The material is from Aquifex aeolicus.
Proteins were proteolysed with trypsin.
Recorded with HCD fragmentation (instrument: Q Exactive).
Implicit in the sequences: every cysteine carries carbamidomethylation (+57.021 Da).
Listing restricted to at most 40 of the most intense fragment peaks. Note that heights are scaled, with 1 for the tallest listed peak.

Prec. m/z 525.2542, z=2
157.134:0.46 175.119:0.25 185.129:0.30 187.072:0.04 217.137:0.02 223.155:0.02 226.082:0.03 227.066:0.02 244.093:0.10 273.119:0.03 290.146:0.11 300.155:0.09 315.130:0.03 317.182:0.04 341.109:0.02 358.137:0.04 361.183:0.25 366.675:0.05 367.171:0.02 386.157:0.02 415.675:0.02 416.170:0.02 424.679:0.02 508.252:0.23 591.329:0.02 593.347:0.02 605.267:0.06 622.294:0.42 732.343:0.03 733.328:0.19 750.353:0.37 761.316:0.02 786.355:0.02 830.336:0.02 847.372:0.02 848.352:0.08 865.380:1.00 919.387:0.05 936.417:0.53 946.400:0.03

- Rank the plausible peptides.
  LADQNFADR
Probability: 99%

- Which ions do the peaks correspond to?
  175.119 -> y1 | 290.146 -> y2 | 361.183 -> y3 | 508.252 -> y4 | 622.294 -> y5 | 750.353 -> y6 | 865.380 -> y7 | 936.417 -> y8 | 185.129 -> b2 | 300.155 -> b3 | 273.119 -> y2-17 | 605.267 -> y5-17 | 732.343 -> y6-18 | 733.328 -> y6-17 | 366.675 -> y6-18^2 | 847.372 -> y7-18 | 848.352 -> y7-17 | 424.679 -> y7-17^2 | 919.387 -> y8-17 | 157.134 -> a2 | 187.072 -> int. AD | 244.093 -> int. DQ | 315.130 -> int. ADQ | 358.137 -> int. DQN